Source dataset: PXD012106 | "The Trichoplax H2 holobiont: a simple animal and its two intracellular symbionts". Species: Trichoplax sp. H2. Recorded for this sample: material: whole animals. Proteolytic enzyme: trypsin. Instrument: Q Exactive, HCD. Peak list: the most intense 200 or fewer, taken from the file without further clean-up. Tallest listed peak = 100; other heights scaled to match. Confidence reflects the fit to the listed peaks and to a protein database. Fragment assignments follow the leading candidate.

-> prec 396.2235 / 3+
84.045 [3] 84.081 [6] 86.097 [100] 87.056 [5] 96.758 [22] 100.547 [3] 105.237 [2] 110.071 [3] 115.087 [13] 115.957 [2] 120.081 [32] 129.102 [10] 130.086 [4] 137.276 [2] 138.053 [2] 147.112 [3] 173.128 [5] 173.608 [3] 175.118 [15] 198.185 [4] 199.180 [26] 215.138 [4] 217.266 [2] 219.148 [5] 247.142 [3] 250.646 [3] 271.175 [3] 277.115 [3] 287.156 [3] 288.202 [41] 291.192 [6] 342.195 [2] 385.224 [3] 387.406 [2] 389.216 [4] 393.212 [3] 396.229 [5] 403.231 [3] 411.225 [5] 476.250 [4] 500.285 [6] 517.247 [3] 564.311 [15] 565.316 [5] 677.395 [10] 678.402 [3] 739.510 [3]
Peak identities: [(175.12, "y1 +R"), (288.20, "y2 +L"), (403.23, "y3 +D"), (500.29, "y4 +P"), (250.65, "y4²⁺"), (389.22, "b4"), (271.18, "y2-NH3"), (385.22, "y3-H2O"), (115.09, "a2"), (219.15, "internal FV-CO"), (247.14, "internal FV"), (86.10, "L/I immonium"), (87.06, "N immonium"), (120.08, "F immonium")]
Shortlist:
#1 AAFVAINPDLR [0.95]
Elemental formula: C54H87N15O15
Theoretical neutral mass: 1185.6506 Da
Bonds covered: 5 of 10
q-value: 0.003
Source protein: thiopurine S-methyltransferase (TRIADDRAFT_58746, B3S3J5)
Residues: 188-198
Observed mass: 1185.649 Da